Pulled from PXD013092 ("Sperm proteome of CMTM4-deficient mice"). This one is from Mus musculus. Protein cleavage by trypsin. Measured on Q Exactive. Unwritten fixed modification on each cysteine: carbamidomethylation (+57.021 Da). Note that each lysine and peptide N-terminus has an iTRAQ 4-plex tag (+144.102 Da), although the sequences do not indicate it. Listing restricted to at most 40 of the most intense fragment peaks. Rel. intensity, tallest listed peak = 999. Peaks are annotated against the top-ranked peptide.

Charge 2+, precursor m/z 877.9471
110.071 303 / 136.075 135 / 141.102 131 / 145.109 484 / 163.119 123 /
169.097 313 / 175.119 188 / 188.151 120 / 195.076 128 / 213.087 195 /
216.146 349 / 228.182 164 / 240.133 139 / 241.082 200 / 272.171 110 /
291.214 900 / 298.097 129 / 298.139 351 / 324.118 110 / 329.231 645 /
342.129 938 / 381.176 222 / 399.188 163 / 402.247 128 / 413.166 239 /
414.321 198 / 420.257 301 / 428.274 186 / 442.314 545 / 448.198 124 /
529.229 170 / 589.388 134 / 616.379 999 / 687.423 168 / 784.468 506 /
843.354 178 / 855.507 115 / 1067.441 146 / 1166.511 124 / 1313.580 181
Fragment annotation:
110.071,H immonium
145.109,whole tag
175.119,y1
188.151,a1
216.146,b1
329.231,b2
414.321,a3
442.314,b3
529.229,y4
589.388,b4
843.354,y8
1067.441,y10
1166.511,y11
1313.580,y12
Interpretation: ALIFVSHGAGEHCGR (0.99)
Chemical formula: C73[13C]3H119N24[15N]O21S
Monoisotopic mass: 1753.8804 Da
Error: -0.4 ppm
Matched intensity: 34%
Bond coverage: 8 of 14
Source protein: Monoglyceride lipase (Mgll, O35678)
Location: 43-57
Species: Mus musculus